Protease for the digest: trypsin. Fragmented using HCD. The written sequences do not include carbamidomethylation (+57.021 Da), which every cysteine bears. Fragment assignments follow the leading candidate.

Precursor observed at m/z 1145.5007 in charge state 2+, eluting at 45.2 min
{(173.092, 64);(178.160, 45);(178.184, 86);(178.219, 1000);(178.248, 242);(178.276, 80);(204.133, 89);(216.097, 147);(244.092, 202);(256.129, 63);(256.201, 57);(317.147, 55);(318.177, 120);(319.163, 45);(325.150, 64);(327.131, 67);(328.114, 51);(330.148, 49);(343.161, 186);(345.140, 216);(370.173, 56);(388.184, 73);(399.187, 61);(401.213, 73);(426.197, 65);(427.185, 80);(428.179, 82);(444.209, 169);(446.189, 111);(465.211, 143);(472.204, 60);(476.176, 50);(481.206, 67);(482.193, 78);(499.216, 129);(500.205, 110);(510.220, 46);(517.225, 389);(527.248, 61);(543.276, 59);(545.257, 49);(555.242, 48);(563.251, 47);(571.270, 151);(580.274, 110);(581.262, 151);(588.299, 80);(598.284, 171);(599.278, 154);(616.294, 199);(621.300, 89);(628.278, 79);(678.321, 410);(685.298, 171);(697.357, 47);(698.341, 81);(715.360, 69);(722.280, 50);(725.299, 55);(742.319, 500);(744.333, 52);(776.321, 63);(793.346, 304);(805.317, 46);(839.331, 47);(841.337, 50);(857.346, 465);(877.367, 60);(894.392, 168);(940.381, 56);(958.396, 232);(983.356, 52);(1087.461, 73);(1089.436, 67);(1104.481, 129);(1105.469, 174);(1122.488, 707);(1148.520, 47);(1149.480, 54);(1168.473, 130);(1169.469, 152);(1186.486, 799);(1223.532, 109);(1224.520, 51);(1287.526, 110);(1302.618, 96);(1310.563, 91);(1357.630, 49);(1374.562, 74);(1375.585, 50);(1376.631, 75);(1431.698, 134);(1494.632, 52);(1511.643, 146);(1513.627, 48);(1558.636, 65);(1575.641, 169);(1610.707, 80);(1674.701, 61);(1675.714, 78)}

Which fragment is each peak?
204.13 y2+ +GK, 318.18 y3+ +N, 465.21 y4+ +M(+15.99), 628.28 y5+ +Y, 685.30 y6+ +G, 742.32 y7+ +G, 857.35 y8+ +N(+0.98), 958.40 y9+ +T, 1089.44 y10+ +M, 1186.49 y11+ +P, 1287.53 y12+ +T, 1374.56 y13+ +S, 1575.64 y15+ +SN, 1674.70 y16+ +V, 173.09 b2+ +AT, 388.18 b4+ +TN, 517.23 b5+ +E, 616.29 b6+ +V, 715.36 b7+ +V, 401.21 y4-CH4SO+, 621.30 y6-CH4SO+, 678.32 y7-CH4SO+, 725.30 y7-NH3+, 793.35 y8-CH4SO+, 894.39 y9-CH4SO+, 940.38 y9-H2O+, 1122.49 y11-CH4SO+, 1168.47 y11-H2O+, 1169.47 y11-NH3+, 1223.53 y12-CH4SO+, 1310.56 y13-CH4SO+, 1511.64 y15-CH4SO+, 1558.64 y15-NH3+, 1610.71 y16-CH4SO+, 256.13 b3-H2O+, 370.17 b4-H2O+, 499.22 b5-H2O+, 500.21 b5-NH3+, 598.28 b6-H2O+, 697.36 b7-H2O+, 698.34 b7-NH3+, 588.30 a6+, 317.15 internal TTN, 325.15 internal NEV-H2O, 327.13 internal TNE-H2O, 330.15 internal TPM, 343.16 internal NEV, 345.14 internal TNE, 444.21 internal TNEV, 446.19 internal TTNE, 1675.71 y16+ isotope

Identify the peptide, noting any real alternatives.
ATTNEVVSNSTPMTN(+0.98)GGYM(+15.99)NGK
Reliability: confident, 99%
Other contenders: none close

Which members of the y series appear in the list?
y2, y3, y4, y5, y6, y7, y8, y9, y10, y11, y12, y13, y15 and y16.